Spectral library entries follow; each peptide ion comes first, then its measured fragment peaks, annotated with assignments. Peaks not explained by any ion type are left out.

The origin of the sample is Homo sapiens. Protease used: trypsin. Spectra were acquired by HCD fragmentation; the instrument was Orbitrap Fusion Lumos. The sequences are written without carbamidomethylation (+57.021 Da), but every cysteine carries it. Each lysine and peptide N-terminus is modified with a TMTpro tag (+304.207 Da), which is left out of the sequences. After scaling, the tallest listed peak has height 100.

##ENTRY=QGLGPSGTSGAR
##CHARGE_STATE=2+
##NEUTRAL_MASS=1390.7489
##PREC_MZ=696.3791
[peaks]
158.092;9 "y1-NH3"
175.118;44 "y1"
229.129;7 "y2-NH3"
286.150;11 "y3-NH3"
303.176;12 "y3"
305.213;17 "tag ion"
373.181;6 "y4-NH3"
390.208;13 "y4"
405.277;18 "a1"
433.272;54 "b1"
473.246;6 "y5-H2O"
490.293;30 "b2"
491.255;6 "y5"
548.276;14 "y6"
575.382;24 "a3"
603.377;45 "b3"
660.398;42 "b4"
687.373;22 "parent-H2O 2+"
715.334;8 "y8-NH3"
732.360;27 "y8"
772.356;29 "y9-NH3"
789.381;66 "y9"
844.482;8 "b6"
901.505;8 "b7"
902.467;22 "y10"
942.460;12 "y11-NH3"
959.486;100 "y11"
1002.552;7 "b8"
1146.604;6 "b10"
$$$$
ID confidence: 0.99

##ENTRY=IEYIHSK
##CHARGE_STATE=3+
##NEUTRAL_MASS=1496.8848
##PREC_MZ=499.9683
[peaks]
136.075;19 "imm. Y"
225.098;5 "HS internal"
251.150;2 "IH internal"
305.214;9 "tag ion"
329.203;15 "y3-H2O 2+"
338.209;27 "y3 2+"
390.303;6 "a1"
418.298;18 "b1"
451.320;28 "y1"
476.282;2 "y5 2+"
480.777;4 "b5 2+"
493.965;7 "parent-H2O 3+"
519.346;4 "a2"
520.341;3 "y2-H2O"
524.293;3 "b6 2+"
531.798;1 "y6-H2O 2+"
538.352;85 "y2"
540.804;2 "y6 2+"
547.341;69 "b2"
657.400;8 "y3-H2O"
675.410;37 "y3"
682.409;20 "a3"
710.404;100 "b3"
788.494;5 "y4"
795.493;11 "a4"
823.487;49 "b4"
951.556;3 "y5"
960.546;3 "b5"
1080.598;3 "y6"
$$$$
ID confidence: 0.90
Alternative assignments: IEYLHSK, 0.05

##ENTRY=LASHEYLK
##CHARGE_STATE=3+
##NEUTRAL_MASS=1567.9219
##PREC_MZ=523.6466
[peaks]
136.075;11 "imm. Y"
267.108;5 "HE internal"
305.214;14 "tag ion"
348.211;23 "b4-H2O 2+"
357.216;70 "b4 2+"
390.303;4 "a1"
412.732;5 "b5-H2O 2+"
418.298;14 "b1"
421.738;100 "b5 2+"
451.319;83 "y1"
489.335;27 "b2"
497.287;5 "y5 2+"
503.269;22 "b6 2+"
517.644;6 "parent-H2O 3+"
548.372;8 "a3"
558.357;24 "b3-H2O"
564.404;57 "y2"
576.367;100 "b3"
685.430;6 "a4"
713.426;12 "b4"
727.466;56 "y3"
838.498;6 "y4-H2O"
842.468;9 "b5"
856.508;27 "y4"
1005.530;4 "b6"
$$$$
ID confidence: 0.99

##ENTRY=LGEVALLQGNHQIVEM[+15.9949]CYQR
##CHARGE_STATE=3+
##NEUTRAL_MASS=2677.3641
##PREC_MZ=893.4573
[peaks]
136.075;16 "imm. Y"
175.118;37 "y1"
305.214;37 "tag ion"
418.298;21 "b1"
466.239;10 "y3"
475.319;10 "b2"
604.362;63 "b3"
626.269;13 "y4"
675.436;13 "a4"
703.431;51 "b4"
709.307;25 "y5-CH4SO"
718.911;10 "b11 2+"
719.413;11 "b11 2+ M+1"
774.466;100 "b5"
782.940;11 "b12 2+"
838.349;24 "y6-CH4SO"
887.550;59 "b6"
937.417;39 "y7-CH4SO"
1000.633;20 "b7"
1050.501;44 "y8-CH4SO"
1178.559;27 "y9-CH4SO"
1179.561;32 "y9-CH4SO M+1"
1315.616;16 "y10-CH4SO"
1316.621;18 "y10-CH4SO M+1"
1486.682;16 "y12-CH4SO"
1487.684;25 "y12-CH4SO M+1"
1614.742;10 "y13-CH4SO"
$$$$
ID confidence: 0.99

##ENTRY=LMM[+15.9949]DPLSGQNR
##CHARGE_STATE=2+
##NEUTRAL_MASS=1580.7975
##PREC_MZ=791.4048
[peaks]
158.092;1 "y1-NH3"
175.119;4 "y1"
272.135;3 "y2-NH3"
298.176;1 "PLS internal"
305.214;4 "tag ion"
390.303;4 "a1"
418.298;9 "b1"
457.214;1 "y4-NH3"
474.241;3 "y4"
483.255;1 "PLSGQ internal"
544.246;2 "y5-NH3"
549.338;4 "b2"
561.273;2 "y5"
597.299;1 "PLSGQN internal"
632.374;1 "b3-CH4SO"
747.402;14 "b4-CH4SO"
753.399;3 "y7-H2O"
754.383;8 "y7-NH3"
759.405;16 "parent-CH4SO 2+"
771.409;100 "y7"
811.400;4 "b4"
869.409;1 "y8-NH3"
886.436;2 "y8"
969.472;2 "y9-CH4SO"
1100.512;4 "y10-CH4SO"
$$$$
ID confidence: 0.95